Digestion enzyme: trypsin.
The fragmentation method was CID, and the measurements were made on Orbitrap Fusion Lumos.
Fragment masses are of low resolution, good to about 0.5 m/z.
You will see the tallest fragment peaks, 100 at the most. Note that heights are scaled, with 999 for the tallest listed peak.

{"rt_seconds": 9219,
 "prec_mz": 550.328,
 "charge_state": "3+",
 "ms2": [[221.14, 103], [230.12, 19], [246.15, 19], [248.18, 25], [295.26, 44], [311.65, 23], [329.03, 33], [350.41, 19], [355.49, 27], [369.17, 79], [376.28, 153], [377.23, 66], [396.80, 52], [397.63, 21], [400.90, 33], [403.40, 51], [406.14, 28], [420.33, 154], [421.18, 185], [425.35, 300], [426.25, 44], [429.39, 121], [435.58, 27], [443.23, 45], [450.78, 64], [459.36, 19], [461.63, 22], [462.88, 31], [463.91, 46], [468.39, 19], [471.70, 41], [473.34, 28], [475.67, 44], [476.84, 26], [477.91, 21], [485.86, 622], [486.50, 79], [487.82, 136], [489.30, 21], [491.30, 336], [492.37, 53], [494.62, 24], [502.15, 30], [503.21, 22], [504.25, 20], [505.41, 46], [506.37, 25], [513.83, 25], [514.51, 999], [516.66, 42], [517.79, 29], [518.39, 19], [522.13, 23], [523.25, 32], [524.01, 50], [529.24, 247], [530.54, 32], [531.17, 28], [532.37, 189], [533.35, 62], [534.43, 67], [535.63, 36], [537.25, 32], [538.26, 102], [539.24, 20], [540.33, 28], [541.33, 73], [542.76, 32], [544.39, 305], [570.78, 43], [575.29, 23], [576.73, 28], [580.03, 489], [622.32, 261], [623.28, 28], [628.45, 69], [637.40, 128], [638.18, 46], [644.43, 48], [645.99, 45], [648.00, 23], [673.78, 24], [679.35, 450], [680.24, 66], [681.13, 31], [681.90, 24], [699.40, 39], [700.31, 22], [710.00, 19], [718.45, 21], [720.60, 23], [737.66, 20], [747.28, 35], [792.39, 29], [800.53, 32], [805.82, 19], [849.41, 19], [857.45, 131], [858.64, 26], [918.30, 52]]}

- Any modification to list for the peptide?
  Yes. What should be reported: a TMT 6/10/11-plex tag on the N-terminus and a TMT 6/10/11-plex tag on K12.

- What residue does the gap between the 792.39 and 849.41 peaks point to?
  Taking the difference yields 57.02, in agreement with glycine (G), residue mass 57.02.

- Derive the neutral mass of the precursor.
  (m/z − 1.00728) × 3 = 1647.962 Da.

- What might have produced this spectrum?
  [+229.1629]-VTVVATGIGMDK[+229.1629]
Conf.: confident, 99%
Competing matches: none in contention

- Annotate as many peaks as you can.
  514.51 -> b_9++; 485.86 -> b_8++; 580.03 -> b_10++; 679.35 -> y_4+; 491.30 -> y_2+; 544.39 -> prec-H2O+++; 425.35 -> y_6++; 622.32 -> y_3+; 529.24 -> b_3+; 420.33 -> b_7-H2O++; 376.28 -> y_1+; 857.45 -> b_7+; 637.40 -> b_11++; 429.39 -> b_7++; 628.45 -> b_4+; 680.24 -> y_4+ isotope; 492.37 -> y_2+ isotope; 699.40 -> b_5+; 800.53 -> b_6+; 792.39 -> y_5+; 623.28 -> y_3+ isotope; 858.64 -> b_7+ isotope; 700.31 -> b_5+ isotope; 849.41 -> y_6+

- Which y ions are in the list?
  y1, y2, y3, y4, y5 and y6.

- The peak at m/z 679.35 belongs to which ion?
  You are looking at y_4+ at m/z 679.35, which corresponds to the last 4 residues (GMDK), charge 1+.

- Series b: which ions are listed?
  b3, b4, b5, b6, b7, b8, b9, b10 and b11.